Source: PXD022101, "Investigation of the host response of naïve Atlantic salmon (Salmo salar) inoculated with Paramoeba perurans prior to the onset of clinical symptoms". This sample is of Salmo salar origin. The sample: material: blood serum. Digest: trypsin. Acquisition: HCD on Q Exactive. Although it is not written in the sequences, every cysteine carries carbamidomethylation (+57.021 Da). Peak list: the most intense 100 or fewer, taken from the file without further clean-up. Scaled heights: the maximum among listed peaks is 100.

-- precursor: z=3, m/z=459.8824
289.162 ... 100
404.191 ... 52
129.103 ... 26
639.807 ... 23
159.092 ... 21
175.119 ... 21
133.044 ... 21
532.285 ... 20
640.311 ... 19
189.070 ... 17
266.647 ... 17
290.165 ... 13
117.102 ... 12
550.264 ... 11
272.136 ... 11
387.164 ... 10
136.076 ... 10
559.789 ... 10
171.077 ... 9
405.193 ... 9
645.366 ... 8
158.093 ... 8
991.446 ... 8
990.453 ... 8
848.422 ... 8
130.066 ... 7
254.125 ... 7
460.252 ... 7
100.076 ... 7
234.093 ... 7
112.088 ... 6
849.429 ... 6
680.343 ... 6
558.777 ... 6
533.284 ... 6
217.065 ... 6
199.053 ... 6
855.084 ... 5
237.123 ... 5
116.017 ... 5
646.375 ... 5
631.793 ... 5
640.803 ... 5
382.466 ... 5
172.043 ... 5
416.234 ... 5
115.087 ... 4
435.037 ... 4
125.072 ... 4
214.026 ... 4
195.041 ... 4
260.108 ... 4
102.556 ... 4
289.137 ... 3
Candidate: CTNNGWIKDGGR
P(correct): 0.99
Chemical formula: C56H88N20O19S
Error: -0.1 ppm
Intensity explained: 57%
Cleavages seen: 7 of 11
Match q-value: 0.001
Neutral mass: 1376.625 Da
Peaks accounted for:
m/z 112.09: immonium R-NH3
m/z 133.04: a1
m/z 158.09: y1-NH3
m/z 159.09: immonium W
m/z 175.12: y1
m/z 234.09: a2
m/z 266.65: y5++
m/z 272.14: y3-NH3
m/z 289.16: y3
m/z 290.17: y3 13C
m/z 387.16: y4-NH3
m/z 404.19: y4
m/z 405.19: y4 13C
m/z 416.23: y7++
m/z 532.29: y5
m/z 533.28: y5 13C
m/z 550.26: y10-NH3++
m/z 558.78: y10++
m/z 645.37: y6
m/z 646.38: y6 13C